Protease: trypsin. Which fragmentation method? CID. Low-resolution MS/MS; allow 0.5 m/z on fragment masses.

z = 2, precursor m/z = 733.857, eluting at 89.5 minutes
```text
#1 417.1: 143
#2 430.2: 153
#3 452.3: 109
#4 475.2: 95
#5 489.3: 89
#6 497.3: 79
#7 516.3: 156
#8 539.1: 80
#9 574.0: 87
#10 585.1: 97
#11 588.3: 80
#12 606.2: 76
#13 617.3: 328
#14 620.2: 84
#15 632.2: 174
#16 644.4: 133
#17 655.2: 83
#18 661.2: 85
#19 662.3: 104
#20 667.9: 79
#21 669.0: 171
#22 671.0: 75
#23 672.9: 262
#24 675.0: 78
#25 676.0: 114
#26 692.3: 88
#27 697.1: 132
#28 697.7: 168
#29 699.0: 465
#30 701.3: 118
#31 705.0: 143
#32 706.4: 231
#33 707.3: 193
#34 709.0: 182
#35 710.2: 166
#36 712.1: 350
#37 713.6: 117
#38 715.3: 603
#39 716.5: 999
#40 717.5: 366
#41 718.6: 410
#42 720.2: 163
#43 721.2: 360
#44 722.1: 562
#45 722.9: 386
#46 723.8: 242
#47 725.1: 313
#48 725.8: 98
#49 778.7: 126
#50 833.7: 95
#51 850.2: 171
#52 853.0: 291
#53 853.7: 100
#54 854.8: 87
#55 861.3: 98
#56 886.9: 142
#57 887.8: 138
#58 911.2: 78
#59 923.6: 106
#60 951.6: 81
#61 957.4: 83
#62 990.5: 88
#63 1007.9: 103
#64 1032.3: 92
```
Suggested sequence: MDVMEMLTVLER [90%]
PTMs: none | Chemical formula: C61H107N15O20S3 | Explained intensity: 12% | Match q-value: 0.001 | Observed mass: 1465.699 Da | Stretches of unproven order: M1-M4, M6-L7, L10-R12
Fragment ions: 417.1 = y3, 516.3 = y4, 617.3 = y5, 861.3 = y7, 990.5 = y8, 606.2 = b5, 850.2 = b7, 588.3 = b5-H2O, 725.1 = p-H2O^2